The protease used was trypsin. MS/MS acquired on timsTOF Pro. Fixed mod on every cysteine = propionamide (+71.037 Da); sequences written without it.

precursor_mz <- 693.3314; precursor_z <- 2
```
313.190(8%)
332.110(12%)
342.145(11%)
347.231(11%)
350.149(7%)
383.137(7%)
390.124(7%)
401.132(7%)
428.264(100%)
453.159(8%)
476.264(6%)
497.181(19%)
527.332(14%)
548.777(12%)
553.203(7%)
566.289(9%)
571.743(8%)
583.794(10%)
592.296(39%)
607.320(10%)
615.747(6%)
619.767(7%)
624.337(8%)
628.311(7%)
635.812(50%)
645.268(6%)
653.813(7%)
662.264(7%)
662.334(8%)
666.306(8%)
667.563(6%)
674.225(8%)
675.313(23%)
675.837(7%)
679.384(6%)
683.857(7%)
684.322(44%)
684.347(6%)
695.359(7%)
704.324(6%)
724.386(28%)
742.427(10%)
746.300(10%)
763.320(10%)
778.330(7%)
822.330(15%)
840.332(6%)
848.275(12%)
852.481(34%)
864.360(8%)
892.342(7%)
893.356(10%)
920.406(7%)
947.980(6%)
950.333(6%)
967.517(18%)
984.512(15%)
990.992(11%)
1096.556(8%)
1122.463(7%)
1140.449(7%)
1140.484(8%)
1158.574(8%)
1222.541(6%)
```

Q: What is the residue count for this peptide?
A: A total of 12 residues.

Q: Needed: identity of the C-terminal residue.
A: K, that is, lysine.

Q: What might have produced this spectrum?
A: DSSEDKTEFTVK
ID confidence: 0.99
Also possible: nothing close

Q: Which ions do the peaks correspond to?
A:
  347.231 y3
  724.386 y6
  852.481 y7
  967.517 y8
  1096.556 y9
  548.777 y9^2
  592.296 y10^2
  635.812 y11^2
  662.264 b6
  763.320 b7
  892.342 b8
  1140.484 b10
  583.794 y10-17^2
  401.132 b4-18
  1122.463 b10-18
  864.360 a8
  684.322 precursor-18^2
  332.110 SED internal